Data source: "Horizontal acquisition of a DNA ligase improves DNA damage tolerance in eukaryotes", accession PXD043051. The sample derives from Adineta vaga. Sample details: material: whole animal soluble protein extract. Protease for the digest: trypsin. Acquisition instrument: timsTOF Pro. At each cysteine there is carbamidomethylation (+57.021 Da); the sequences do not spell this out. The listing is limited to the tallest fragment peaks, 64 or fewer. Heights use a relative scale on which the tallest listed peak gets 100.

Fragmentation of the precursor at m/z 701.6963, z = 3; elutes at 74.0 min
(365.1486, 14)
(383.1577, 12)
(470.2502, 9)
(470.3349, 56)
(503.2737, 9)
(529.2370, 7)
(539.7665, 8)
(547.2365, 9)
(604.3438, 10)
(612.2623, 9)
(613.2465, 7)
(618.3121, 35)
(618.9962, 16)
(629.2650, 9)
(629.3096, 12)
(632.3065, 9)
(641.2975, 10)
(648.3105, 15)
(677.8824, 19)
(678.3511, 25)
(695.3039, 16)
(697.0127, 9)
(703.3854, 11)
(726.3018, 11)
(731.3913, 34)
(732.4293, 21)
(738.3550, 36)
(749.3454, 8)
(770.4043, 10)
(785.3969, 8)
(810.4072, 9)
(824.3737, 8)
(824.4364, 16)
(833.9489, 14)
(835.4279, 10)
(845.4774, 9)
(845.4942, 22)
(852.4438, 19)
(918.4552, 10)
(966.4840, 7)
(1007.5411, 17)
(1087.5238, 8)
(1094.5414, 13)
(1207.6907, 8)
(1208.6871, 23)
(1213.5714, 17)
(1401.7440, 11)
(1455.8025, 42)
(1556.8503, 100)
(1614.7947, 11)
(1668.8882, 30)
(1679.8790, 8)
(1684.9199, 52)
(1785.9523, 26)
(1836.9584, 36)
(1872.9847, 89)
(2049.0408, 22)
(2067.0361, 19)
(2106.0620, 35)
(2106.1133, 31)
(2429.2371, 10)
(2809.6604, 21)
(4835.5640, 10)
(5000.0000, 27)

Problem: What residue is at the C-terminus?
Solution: Lysine, symbol K.

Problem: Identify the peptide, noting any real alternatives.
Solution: {"ETSTQTTFPHQLFDPLLK": 0.99}

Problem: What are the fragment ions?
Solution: 470.3349 y4+; 547.2365 b5+; 604.3438 y10++; 677.8824 y11++; 732.4293 y6+; 738.3550 int(PHQLFD); 770.4043 y13-NH3++; 833.9489 y14-H2O++; 1207.6907 y10+; 1455.8025 y12+; 1556.8503 y13+; 1684.9199 y14+; 1785.9523 y15+; 1872.9847 y16+

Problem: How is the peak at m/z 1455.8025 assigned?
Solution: m/z 1455.8025: y12+, the last 12 residues (TFPHQLFDPLLK), charge 1+.

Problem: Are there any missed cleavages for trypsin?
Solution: Count: 0.

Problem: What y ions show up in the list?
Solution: y4, y6, y10, y11, y12, y13, y14, y15 and y16.

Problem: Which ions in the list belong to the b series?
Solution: b5.